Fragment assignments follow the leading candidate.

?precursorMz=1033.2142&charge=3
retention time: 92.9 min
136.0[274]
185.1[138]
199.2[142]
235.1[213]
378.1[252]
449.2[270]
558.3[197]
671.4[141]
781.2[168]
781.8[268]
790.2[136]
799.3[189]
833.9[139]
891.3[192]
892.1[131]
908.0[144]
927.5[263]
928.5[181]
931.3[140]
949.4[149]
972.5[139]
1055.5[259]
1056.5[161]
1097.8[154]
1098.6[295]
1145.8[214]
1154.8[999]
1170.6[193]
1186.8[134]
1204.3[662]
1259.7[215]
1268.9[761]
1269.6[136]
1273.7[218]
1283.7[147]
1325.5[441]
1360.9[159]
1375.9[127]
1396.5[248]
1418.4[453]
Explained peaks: y6+ at 558.3, y7+ at 671.4, y8+ at 799.3, y9+ at 927.5, y10+ at 1055.5, y12+ at 1283.7, y13+ at 1396.5, y22++ at 1204.3, y23++ at 1268.9, y24++ at 1325.5, y25++ at 1360.9, y26++ at 1418.4, b3+ at 378.1, b4+ at 449.2, b7+ at 790.2, b16++ at 908.0, b17++ at 972.5, y23-H2O++ at 1259.7, a2+ at 235.1, y11+ or y21++ at 1154.8, imm(Y) at 136.0, y9+ M+1 at 928.5, y10+ M+1 at 1056.5
Possible sequences: {"VYDALEVQN[Deamidated]GNERLVLEVQQQLGGGIVR": "65%", "VYDALEVQNGN[Deamidated]ERLVLEVQQQLGGGIVR": "10%", "VYDALEVQ[Deamidated]NGNERLVLEVQQQLGGGIVR": "10%", "other": "15%"}
Precursor neutral mass: 3096.621 Da

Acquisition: Digested with trypsin. Setup: Orbitrap Fusion, HCD. Fragments were measured at unit resolution, so match them within 0.5 m/z.